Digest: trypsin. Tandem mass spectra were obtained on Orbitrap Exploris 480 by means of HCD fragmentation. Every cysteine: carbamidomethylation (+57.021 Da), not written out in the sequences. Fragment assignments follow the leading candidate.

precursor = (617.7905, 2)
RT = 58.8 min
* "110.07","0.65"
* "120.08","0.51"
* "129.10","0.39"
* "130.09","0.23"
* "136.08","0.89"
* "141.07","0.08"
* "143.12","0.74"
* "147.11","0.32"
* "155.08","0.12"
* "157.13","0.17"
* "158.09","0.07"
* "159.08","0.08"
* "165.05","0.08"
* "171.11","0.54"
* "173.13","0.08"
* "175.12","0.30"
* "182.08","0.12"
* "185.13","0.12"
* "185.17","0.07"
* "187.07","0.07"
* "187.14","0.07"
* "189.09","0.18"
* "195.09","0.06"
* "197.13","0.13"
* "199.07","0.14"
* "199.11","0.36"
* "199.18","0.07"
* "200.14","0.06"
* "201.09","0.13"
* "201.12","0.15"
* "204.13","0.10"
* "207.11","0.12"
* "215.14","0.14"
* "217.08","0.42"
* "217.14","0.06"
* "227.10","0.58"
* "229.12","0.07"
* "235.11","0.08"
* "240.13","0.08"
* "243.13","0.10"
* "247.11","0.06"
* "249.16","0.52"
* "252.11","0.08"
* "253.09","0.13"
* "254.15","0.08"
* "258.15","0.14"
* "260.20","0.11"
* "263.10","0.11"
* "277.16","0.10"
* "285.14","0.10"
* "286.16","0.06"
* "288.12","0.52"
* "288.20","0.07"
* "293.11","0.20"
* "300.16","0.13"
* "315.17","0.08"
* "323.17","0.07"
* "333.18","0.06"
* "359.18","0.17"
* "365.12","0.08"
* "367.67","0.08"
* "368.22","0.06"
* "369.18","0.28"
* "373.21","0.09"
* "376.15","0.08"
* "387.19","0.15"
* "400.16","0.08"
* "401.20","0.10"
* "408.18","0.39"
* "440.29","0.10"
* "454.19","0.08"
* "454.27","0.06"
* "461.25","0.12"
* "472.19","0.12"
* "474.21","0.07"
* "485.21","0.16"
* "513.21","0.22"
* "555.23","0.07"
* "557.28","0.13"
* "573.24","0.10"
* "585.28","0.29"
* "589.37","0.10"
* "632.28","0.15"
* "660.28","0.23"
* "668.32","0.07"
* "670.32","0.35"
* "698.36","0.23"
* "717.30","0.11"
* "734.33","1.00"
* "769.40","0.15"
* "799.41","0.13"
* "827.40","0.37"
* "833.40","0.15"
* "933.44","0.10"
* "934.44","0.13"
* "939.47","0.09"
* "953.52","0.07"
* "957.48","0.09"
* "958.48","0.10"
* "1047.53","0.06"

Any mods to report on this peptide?
Nope.

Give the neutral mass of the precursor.
The m/z less the proton mass (1.00728), all multiplied by 2, is 1233.566 Da.

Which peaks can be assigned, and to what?
ion	m/z
immonium H	110.07
immonium Y	136.08
y1	182.08
b2	195.09
b3	252.11
y2-H2O	293.11
y3	408.18
b5-H2O	454.19
b5	472.19
a6	557.28
b6	585.28
b7	698.36
a8	799.41
b8	827.40

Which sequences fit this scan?
HGGYGLLEPEY
Assignment confidence: 99%

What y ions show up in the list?
y1 and y3.

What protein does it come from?
Ribosome hibernation promoting factor (raiA, A0A857DK96), residues 166 to 176.